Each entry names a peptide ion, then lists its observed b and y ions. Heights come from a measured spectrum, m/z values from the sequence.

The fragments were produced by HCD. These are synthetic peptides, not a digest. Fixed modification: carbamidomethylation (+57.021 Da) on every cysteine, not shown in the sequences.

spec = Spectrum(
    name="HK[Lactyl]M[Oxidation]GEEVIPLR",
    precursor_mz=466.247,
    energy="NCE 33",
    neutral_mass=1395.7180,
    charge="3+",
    mass_to_charge=[175.119,288.203,338.182,385.256,498.340,542.239,597.408,671.282,726.451,800.324,899.393],
    h=[100,18,23,84,21,7,10,12,8,33,12],
    assignment=["y1+","y2+","b2+","y3+","y4+","b4+","y5+","b5+","y6+","b6+","b7+"]
)

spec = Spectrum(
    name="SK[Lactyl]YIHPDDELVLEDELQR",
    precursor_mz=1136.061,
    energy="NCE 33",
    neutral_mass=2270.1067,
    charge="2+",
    mass_to_charge=[175.119,288.155,416.262,451.219,545.304,564.303,660.331,701.362,785.883,789.374,854.413,902.458,1001.526,1114.610,1243.653,1358.680,1369.663,1473.707,1570.760,1707.818],
    h=[12,46,4,67,27,9,7,25,4,4,14,13,9,5,16,14,5,4,100,13],
    assignment=["y1+","b2+","y3+","b3+","y4+","b4+","y5+","b5+","y13++","y6+","y14++","y7+","y8+","y9+","y10+","y11+","b11+","y12+","y13+","y14+"]
)

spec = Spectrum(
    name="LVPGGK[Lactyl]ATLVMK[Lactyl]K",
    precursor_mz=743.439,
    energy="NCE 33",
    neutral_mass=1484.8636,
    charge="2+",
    mass_to_charge=[147.113,213.160,310.213,347.229,424.255,478.269,577.338,637.363,690.422,791.470,796.456,862.507,1119.644,1176.666,1273.718],
    h=[12,21,2,15,12,15,7,100,3,12,11,13,7,14,17],
    assignment=["y1+","b2+","b3+","y2+","b5+","y3+","y4+","y11++","y5+","y6+","b8+","y7+","y9+","y10+","y11+"]
)

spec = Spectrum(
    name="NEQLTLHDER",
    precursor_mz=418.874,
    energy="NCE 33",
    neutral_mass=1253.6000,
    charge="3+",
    mass_to_charge=[175.119,244.093,278.627,304.162,335.169,385.693,419.188,442.235,556.247,669.331,770.379,883.463],
    h=[100,10,37,80,19,18,32,10,54,27,21,6],
    assignment=["y1+","b2+","y4++","y2+","y5++","y6++","y3+","y7++","y4+","y5+","y6+","y7+"]
)

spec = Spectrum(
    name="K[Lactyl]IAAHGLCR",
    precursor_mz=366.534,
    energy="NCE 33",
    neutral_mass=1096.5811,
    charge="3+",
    mass_to_charge=[175.119,297.174,314.207,325.685,385.245,456.282,505.255],
    h=[100,18,39,6,77,21,80],
    assignment=["y1+","b5++","b2+","b6++","b3+","b4+","y4+"]
)